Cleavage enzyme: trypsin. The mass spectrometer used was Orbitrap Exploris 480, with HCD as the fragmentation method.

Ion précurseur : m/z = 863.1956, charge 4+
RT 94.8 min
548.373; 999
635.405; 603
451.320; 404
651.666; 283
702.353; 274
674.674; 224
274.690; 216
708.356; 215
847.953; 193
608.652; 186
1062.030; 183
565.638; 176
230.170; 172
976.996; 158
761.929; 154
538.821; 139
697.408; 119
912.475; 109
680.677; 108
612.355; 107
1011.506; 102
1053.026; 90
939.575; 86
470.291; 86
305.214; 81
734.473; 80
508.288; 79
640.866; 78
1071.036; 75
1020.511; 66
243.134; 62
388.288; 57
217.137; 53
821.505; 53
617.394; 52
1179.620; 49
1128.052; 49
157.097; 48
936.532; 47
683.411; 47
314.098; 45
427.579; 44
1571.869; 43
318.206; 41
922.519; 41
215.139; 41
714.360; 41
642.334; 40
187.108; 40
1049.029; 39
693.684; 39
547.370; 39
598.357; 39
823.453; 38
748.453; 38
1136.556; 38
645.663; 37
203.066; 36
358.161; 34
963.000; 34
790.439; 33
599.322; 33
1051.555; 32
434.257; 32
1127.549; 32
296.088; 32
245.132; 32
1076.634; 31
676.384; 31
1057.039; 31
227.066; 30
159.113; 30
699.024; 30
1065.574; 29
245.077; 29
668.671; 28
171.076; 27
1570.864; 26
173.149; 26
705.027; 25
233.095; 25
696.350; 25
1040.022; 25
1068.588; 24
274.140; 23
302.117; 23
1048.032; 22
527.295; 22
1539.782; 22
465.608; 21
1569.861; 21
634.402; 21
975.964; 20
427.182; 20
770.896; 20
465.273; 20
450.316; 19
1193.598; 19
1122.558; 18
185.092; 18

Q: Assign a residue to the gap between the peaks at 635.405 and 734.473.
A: It works out to 99.068, which fits valine (V) (residue mass 99.068).

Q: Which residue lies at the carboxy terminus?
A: Residue: lysine (K).

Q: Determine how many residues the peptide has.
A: 23 residues.

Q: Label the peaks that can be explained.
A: y2 (548.373) | y3 (635.405) | y1 (451.320) | b12 3+ (651.666) | y2 2+ (274.690) | b10 2+ (847.953) | b11 3+ (608.652) | b14-H2O 2+ (1062.030) | b10 3+ (565.638) | b12 2+ (976.996) | b8 2+ (761.929) | b4 2+ (538.821) | b7 2+ (697.408) | b11 2+ (912.475) | b13 3+ (680.677) | b5 2+ (612.355) | b13-H2O 2+ (1011.506) | b3 (939.575) | b3 2+ (470.291) | whole tag (305.214) | y4 (734.473) | b8 3+ (508.288) | b6 2+ (640.866) | b14 2+ (1071.036) | b13 2+ (1020.511) | int LE (243.134) | int ML-CO (217.137) | y5 (821.505) | y3-H2O (617.394) | b15-NH3 2+ (1128.052) | int SP-CO (157.097) | y6 (936.532) | b6 3+ (427.579) | y3 2+ (318.206) | int LE-CO (215.139) | b14 3+ (714.360) | int SV (187.108) | b15 2+ (1136.556) | int DS (203.066) | int LED (358.161) | b9 2+ (790.439) | b15-H2O 2+ (1127.549) | int ML (245.132) | b4 (1076.634) | int DE-H2O (227.066) | int SV-CO (159.113) | y7 (1065.574) | int DE (245.077) | int TM (233.095) | int SVS (274.140) | b9 3+ (527.295) | b7 3+ isotope (465.608) | b7 3+ (465.273) | int SP (185.092)

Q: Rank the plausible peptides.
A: (+304.21)-SK(+304.21)DHFGLEGDEESTMLEDSVSPK(+304.21)
ID confidence: near certain
Probable co-eluting peptide: (+304.21)-ELEFVEQPK(+304.21), 2+, precursor 864.00. Ions: b3 (676.384) | b4 (823.453) | b5 (922.519) | b7 (1179.620)